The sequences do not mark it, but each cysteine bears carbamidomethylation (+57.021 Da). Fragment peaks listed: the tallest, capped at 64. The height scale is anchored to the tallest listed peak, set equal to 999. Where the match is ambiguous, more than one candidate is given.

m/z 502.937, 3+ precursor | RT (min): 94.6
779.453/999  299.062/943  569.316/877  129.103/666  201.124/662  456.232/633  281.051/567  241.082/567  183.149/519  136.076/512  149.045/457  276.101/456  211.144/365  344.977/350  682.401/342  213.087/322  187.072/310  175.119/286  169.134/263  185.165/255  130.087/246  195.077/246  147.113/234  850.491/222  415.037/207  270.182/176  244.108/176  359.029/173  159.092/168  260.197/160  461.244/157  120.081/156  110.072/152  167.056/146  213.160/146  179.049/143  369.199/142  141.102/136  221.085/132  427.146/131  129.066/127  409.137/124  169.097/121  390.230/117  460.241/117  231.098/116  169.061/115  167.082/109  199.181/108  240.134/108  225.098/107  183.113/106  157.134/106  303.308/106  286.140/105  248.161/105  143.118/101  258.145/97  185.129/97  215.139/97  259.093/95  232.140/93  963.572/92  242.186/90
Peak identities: 175.119 = y_1 +R, 232.140 = y_2 +G, 369.199 = y_3 +H, 456.232 = y_4 +S, 569.316 = y_5 +L, 682.401 = y_6 +L, 779.453 = y_7 +P, 390.230 = y_7^2+, 850.491 = y_8 +A, 963.572 = y_9 +L, 259.093 = b_2 +EE, 241.082 = b_2-H2O, 427.146 = b_4-H2O, 231.098 = a_2, 270.182 = internal GVL, 286.140 = internal EGV, 110.072 = imm. H
Call: EEEGVLAPLLSHGR (very strong)
Calculated monoisotopic mass: 1505.7838 Da | Explained intensity: 31% | Cleavages seen: 10 of 13 | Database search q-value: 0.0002 | Taxon: Mus musculus | Order not fixed by the main ion series: E3-V5

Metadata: This sample is of Mus musculus origin. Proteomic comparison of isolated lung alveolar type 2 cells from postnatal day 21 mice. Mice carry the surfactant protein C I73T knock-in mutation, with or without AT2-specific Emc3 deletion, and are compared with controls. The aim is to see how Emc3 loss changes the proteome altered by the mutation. AT2 cells isolated, proteins extracted by MPLEx, reduced, alkylated, trypsin digested, C18 desalted; nanoLC (70 cm C18) on Q Exactive HF-X, data-dependent HCD, label-free. Recorded for this sample: strain: C57BL/6J; material: isolated lung alveolar type 2 cells; genotype: Sftpc I73T knock-in (I73T/CreERT). The peptides result from digestion with trypsin. The peptide ions were fragmented by HCD.